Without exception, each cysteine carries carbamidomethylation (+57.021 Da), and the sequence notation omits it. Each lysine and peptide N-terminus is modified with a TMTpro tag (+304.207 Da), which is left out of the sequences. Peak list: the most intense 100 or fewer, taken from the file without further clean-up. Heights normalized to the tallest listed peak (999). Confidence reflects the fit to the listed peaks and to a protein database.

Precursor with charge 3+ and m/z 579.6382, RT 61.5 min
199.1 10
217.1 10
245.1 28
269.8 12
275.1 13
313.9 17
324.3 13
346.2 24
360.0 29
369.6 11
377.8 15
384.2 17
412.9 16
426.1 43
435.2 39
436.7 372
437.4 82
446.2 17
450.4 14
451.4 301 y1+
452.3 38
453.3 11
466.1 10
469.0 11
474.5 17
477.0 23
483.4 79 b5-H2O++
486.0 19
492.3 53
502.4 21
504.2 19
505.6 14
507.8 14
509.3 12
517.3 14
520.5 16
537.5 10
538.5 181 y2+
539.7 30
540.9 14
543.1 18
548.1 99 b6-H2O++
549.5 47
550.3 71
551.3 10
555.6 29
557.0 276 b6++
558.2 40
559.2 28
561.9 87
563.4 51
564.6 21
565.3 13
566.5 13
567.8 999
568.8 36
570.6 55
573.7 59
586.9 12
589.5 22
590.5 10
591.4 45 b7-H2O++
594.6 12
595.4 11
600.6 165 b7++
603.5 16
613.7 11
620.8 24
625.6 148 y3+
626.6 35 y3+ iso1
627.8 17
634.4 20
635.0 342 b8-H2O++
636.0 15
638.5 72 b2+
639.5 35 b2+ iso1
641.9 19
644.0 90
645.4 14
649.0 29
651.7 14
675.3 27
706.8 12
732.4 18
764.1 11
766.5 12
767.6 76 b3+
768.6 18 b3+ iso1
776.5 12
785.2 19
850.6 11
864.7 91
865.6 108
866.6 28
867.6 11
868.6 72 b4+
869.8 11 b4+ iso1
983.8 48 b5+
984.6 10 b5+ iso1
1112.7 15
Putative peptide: FWETDESSK, confident
Elemental formula: C66[13C]14H119N13[15N]4O25; Intensity explained: 37%; Bonds covered: 7 of 8; Source protein: Pumilio homolog 1 (PUM1, Q14671); Position in protein: 152-160; Protein's organism: Homo sapiens; Neutral mass: 1735.893 Da

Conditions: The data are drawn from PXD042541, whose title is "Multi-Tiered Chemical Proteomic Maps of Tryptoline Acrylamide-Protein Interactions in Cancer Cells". Derived from Homo sapiens. The protein sample was treated with trypsin for digestion. Spectra were acquired by CID fragmentation. Fragment m/z values are accurate only to about 0.5.